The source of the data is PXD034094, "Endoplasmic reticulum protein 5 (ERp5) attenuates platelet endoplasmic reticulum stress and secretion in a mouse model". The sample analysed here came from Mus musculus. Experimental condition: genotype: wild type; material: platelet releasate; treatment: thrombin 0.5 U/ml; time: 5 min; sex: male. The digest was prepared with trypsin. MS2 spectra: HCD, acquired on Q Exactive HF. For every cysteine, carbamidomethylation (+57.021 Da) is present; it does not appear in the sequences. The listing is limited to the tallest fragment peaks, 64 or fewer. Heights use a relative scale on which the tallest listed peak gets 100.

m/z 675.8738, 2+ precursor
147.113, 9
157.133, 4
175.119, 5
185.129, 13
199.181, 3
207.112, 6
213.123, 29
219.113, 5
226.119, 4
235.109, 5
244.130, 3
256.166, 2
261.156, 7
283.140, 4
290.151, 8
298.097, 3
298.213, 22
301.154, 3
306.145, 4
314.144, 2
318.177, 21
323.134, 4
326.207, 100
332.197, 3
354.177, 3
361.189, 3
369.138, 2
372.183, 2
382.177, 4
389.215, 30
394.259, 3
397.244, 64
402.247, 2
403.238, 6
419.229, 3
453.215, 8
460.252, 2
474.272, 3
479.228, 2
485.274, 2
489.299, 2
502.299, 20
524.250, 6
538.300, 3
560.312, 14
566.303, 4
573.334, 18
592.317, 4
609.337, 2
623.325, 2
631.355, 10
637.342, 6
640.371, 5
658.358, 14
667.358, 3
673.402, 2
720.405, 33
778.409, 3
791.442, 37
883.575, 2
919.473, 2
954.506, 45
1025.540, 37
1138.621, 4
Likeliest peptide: (+27.99)-ALLAYAFALAGNK 90%
Modifications: formylation on the N-terminus
Formula: C64H99N15O17
Error: -1.0 ppm
Matched intensity: 82%
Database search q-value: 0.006
Organism: Mus musculus
Neutral mass: 1349.733 Da
Peak labels: 147.113: y1 | 261.156: y2 | 318.177: y3 | 389.215: y4 | 502.299: y5 | 573.334: y6 | 720.405: y7 | 791.442: y8 | 954.506: y9 | 1025.540: y10 | 1138.621: y11 | 213.123: b2 | 326.207: b3 | 397.244: b4 | 560.312: b5 | 778.409: b7 | 244.130: y2-17 | 301.154: y3-17 | 485.274: y5-17 | 185.129: a2 | 298.213: a3 | 667.358: prec-17^2+ | 207.112: internal AY-28 | 219.113: internal AF | 235.109: internal AY | 256.166: internal ALA | 290.151: internal AFA | 306.145: internal AYA | 332.197: internal FAL | 382.177: internal YAF | 419.229: internal LAYA | 453.215: internal AYAF